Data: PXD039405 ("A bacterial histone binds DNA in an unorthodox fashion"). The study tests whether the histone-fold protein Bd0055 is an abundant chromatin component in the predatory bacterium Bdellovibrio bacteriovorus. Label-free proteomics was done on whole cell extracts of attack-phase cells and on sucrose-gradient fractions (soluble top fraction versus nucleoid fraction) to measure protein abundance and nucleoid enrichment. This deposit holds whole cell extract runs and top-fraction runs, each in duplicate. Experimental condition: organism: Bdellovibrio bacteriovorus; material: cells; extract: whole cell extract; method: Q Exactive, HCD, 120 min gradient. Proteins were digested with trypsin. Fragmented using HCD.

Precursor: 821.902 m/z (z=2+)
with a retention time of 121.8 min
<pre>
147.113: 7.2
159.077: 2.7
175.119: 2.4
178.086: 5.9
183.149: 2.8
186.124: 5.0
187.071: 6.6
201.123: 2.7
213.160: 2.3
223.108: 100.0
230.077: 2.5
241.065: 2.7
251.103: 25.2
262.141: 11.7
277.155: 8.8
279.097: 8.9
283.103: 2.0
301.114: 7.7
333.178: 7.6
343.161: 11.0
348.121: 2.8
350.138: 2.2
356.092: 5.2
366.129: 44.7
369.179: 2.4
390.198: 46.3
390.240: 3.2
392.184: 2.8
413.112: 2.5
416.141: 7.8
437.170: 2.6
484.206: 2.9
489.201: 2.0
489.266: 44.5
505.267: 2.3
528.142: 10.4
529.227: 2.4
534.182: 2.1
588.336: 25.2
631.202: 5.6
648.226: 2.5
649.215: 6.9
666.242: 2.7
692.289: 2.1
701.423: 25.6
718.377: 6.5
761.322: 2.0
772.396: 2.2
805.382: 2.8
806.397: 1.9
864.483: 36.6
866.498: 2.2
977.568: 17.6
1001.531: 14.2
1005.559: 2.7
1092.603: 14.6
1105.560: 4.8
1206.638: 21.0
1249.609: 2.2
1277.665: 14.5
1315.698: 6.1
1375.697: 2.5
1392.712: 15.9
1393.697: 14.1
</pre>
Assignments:
- y1, 147.113
- int(DA-CO), 159.077
- int(DA), 187.071
- int(LV), 213.160
- a2, 223.108
- int(ND), 230.077
- b2, 251.103
- y2, 262.141
- int(LY), 277.155
- int(YD), 279.097
- int(DAN), 301.114
- y3, 333.178
- int(NDL), 343.161
- b3-H2O, 348.121
- int(YDA), 350.138
- b3, 366.129
- y4, 390.198
- int(LYL), 390.240
- int(DLY), 392.184
- int(DAND), 416.141
- b4, 437.170
- y5, 489.266
- int(DLYL), 505.267
- b5-NH3, 534.182
- y6, 588.336
- b6-H2O, 648.226
- b6-NH3, 649.215
- b6, 666.242
- y7, 701.423
- b7-H2O, 761.322
- y8, 864.483
- y9, 977.568
- y10, 1092.603
- y11, 1206.638
- y12, 1277.665
- y13-NH3, 1375.697
- y13, 1392.712
Assignment: SYDANDLYLVVGADK (very strong, 99%)
Formula: C73H111N17O26; Calculated mass: 1641.7886 Da; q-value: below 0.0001; Protein: Multifunctional fusion protein (rsfS, Q6MGS6); Measured neutral mass: 1641.789 Da; Residues whose order the peaks leave open: S1-Y2